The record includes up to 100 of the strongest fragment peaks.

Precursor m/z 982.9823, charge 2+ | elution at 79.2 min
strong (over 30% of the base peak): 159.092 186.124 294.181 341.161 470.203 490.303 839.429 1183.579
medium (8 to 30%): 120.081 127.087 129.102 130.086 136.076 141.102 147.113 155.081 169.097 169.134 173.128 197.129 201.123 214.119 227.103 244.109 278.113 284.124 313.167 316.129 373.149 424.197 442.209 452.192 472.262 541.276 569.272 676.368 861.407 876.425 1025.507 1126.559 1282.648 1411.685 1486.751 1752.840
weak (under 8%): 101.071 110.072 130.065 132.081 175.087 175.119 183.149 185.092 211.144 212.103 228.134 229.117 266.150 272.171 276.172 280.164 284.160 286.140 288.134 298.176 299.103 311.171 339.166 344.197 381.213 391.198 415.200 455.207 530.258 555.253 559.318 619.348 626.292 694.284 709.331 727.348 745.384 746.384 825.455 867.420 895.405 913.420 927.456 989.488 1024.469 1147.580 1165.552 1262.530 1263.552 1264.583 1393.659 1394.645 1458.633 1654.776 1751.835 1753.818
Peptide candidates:
#1 NVPGWEVGTWYGEPVFK 99%
Molecular formula: C95H129N21O25; Calculated mass: 1963.9468 Da; Share of listed intensity explained: 73%; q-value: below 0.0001; Protein's organism: Drosophila melanogaster
Fragment matches: 490.303 y4, 470.203 int(PGWE), 186.124 a2, 159.092 imm. W, 1183.579 y10, 341.161 int(PGW), 294.181 y2, 839.429 y7, 676.368 y6, 1282.648 y11, 569.272 int(PGWEV), 147.113 y1, 136.076 imm. Y, 1025.507 y8, 155.081 int(PG), 120.081 imm. F, 169.134 int(VP-CO), 129.102 y1-H2O, 876.425 y15++, 214.119 b2, 197.129 int(VP), 316.129 int(WE), 1411.685 y12, 127.087 int(PG-CO), 244.109 int(GW), 201.123 int(EV-CO), 1126.559 y9, 130.086 y1-NH3, 373.149 int(GWE), 1752.840 y15 M+1, 227.103 int(EP), 284.124 int(GEP), 626.292 int(PGWEVG), 344.197 int(PVF), 276.172 y2-H2O, 1751.835 y15, 415.200 int(WEV), 619.348 y5, 229.117 int(EV), 867.420 y15-H2O++, 1458.633 b13-NH3, 288.134 int(TW), 311.171 b3, 1654.776 y14, 286.140 int(EVG)

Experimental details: The origin of the sample is Drosophila melanogaster. Peptides were generated by digestion with trypsin. Instrument: Q Exactive, HCD.